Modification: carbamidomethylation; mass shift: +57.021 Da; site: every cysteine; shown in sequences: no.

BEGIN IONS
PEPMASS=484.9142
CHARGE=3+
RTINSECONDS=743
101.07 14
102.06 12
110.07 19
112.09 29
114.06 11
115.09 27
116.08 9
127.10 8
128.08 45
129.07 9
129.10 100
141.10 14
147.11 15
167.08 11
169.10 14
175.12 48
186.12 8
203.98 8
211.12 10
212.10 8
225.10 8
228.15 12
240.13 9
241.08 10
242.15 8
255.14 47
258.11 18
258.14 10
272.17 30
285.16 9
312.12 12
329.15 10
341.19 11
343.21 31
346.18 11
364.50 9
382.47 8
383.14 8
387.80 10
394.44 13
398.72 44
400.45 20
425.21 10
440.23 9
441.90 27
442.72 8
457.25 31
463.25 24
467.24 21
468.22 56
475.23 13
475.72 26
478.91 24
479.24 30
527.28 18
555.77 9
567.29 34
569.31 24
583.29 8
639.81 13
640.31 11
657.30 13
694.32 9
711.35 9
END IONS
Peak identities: 175.12 is y1 +R, 343.21 is y3 +PA, 569.31 is y5 +PE, 285.16 is y5++, 398.72 is y7++ +AR, 463.25 is y8++ +E, 527.28 is y9++ +Q, 441.90 is y11+++ +NR, 657.30 is b5, 329.15 is b5++, 442.72 is b7++ +AR, 555.77 is b9++ +PE, 639.81 is b11++ +PA, 228.15 is y2-H2O, 102.06 is a1, 478.91 is parent-H2O+++, 479.24 is parent-NH3+++, 101.07 is imm Q, 112.09 is imm R-NH3
Best candidate: ENRQEARPEPAR
Confidence: secure
Modified residues: none; Molecular formula: C58H97N23O21; Monoisotopic mass: 1451.7229 Da; Precursor error: -1.5 ppm; Cleavages seen: 7 of 11; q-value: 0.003; Protein's organism: Homo sapiens

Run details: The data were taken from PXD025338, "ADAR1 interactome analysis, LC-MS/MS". Organism of origin: Homo sapiens. The study examines how the E3 ubiquitin ligase SMURF2 regulates the RNA editing enzyme ADAR1p110 and its protein-protein interactions. Tagged ADAR1p110 or MYC-tagged proteins were immunoprecipitated from transduced HEK-293T cells and the co-purified proteins were identified by LC-MS/MS. Transduced HEK-293T cells lysed in 1% NP-40; anti-FLAG or anti-MYC immunoprecipitation, urea wash and 8 M urea elution; LC-MS/MS on Q Exactive, searched as human isoforms database. Experimental condition: strain: HEK-293T; material: cells. Protease used: trypsin. Run on Q Exactive, fragmented with HCD.